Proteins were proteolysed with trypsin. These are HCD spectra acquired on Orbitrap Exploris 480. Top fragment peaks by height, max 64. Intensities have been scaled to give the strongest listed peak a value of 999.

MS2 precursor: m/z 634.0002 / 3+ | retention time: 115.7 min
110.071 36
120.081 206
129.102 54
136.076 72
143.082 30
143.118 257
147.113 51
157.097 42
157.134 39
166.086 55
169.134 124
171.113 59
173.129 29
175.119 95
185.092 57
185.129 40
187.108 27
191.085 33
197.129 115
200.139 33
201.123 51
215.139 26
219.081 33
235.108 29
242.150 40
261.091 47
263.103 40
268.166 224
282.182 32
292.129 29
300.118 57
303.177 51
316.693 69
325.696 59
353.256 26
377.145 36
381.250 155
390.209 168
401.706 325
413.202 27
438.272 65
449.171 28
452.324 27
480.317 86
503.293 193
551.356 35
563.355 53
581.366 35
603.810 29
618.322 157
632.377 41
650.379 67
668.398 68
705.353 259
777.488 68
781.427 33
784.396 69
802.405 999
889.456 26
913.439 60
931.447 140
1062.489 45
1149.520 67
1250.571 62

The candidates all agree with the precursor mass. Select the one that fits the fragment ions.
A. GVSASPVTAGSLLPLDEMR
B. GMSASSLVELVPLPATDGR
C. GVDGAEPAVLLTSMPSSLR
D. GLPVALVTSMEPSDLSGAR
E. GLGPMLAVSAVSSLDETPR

GLPVALVTSMEPSDLSGAR (D). Matched b and y ions: 2 for A, 1 for B, 2 for C, 16 for D and 2 for E.

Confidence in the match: very strong, 99%
Fragment assignments: a2 at 143.12 | internal PS-CO at 157.10 | internal AL-CO at 157.13 | internal PV-CO at 169.13 | b2 at 171.11 | internal VT-CO at 173.13 | y1 at 175.12 | internal PS at 185.09 | internal AL at 185.13 | internal SM-CO at 191.09 | internal PV at 197.13 | internal VT at 201.12 | internal SM at 219.08 | internal ME at 261.09 | b3 at 268.17 | internal PSD at 300.12 | y3 at 303.18 | internal LPVA at 381.25 | y4 at 390.21 | y8^2 at 401.71 | internal PSDL at 413.20 | b5 at 438.27 | internal TSME at 449.17 | internal PVALV at 480.32 | y5 at 503.29 | b6 at 551.36 | internal PVALVT at 581.37 | y6 at 618.32 | y7 at 705.35 | y8-H2O at 784.40 | y8 at 802.41 | y9-H2O at 913.44 | y9 at 931.45 | y10 at 1062.49 | y11 at 1149.52 | y12 at 1250.57